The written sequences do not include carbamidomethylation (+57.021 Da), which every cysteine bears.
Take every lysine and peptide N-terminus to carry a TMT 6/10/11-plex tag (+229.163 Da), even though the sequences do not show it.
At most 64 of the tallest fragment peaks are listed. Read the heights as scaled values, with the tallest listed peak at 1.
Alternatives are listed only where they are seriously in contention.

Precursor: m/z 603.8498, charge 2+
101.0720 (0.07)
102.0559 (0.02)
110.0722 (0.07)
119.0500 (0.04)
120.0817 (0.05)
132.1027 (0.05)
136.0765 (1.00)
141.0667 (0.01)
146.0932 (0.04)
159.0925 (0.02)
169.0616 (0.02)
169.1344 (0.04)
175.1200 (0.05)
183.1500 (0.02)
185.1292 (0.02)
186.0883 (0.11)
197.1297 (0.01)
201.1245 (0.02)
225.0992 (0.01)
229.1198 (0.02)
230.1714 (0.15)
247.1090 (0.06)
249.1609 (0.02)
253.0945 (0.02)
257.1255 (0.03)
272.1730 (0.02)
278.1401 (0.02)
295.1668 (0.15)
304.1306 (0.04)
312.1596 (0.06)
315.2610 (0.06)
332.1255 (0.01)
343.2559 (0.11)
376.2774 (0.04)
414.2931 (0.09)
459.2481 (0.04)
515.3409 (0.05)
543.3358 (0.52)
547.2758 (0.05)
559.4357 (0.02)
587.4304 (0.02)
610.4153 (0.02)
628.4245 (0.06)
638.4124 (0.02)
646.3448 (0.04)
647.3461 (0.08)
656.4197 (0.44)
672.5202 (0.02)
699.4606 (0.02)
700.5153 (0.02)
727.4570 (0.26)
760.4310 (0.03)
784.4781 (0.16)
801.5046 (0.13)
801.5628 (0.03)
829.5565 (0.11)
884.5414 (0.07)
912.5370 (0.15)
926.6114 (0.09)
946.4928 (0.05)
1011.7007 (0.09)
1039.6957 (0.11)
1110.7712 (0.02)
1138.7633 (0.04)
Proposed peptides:
1. LAEIAGQYL (50%)
2. IAEIAGQYL (50%)
Leucine and isoleucine cannot be told apart here.
Peak assignments, assuming the first:
101.0720,imm(Q)
102.0559,imm(E)
132.1027,y1
136.0765,imm(Y)
185.1292,IA internal
186.0883,GQ internal
230.1714,whole tag
257.1255,AGQ internal
295.1668,y2
315.2610,a1
343.2559,b1
414.2931,b2
515.3409,a3
543.3358,b3
628.4245,a4
638.4124,b4-18
647.3461,y6-17
656.4197,b4
699.4606,a5
727.4570,b5
784.4781,b6
884.5414,a7
912.5370,b7

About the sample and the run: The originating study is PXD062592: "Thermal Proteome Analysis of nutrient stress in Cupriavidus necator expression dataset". Sample source (organism): Cupriavidus necator H16. Recorded for this sample: strain: H16; material: cells. Enzyme used for proteolysis: trypsin. The data come from Q Exactive. Processing: isotope clusters collapsed and converted to charge 1; other peaks left as measured.